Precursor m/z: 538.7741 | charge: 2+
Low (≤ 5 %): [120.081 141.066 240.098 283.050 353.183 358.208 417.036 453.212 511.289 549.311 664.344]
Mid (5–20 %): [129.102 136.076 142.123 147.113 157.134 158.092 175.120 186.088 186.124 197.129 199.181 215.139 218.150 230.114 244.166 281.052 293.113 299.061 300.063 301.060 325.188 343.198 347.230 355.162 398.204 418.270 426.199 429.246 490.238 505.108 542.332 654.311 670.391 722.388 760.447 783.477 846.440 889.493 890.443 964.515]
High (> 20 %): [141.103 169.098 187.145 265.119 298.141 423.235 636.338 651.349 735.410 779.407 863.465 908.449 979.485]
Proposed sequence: PAQ(+0.98)GALDFTR
Estimated probability: 0.99
PTMs: deamidation on Q3; Formula: C47H73N13O16; Share of listed intensity explained: 54%; Bonds covered: 7 of 9; From protein: Ephrin type-A receptor 1 (EPHA1, P21709); Organism: Homo sapiens; Observed mass: 1075.534 Da
Labelled peaks: {"F immonium": 120.081, "a2": 141.103, "y1-NH3": 158.092, "b2": 169.098, "y1": 175.120, "b3": 298.141, "y6-NH3++": 353.183, "b4": 355.162, "a5": 398.204, "y3": 423.235, "b5": 426.199, "y5": 651.349, "b7": 654.311, "y6": 722.388, "y7": 779.407, "y8-H2O": 890.443, "y8": 908.449, "y9": 979.485}

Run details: Biological source: Homo sapiens. Fragmentation: HCD.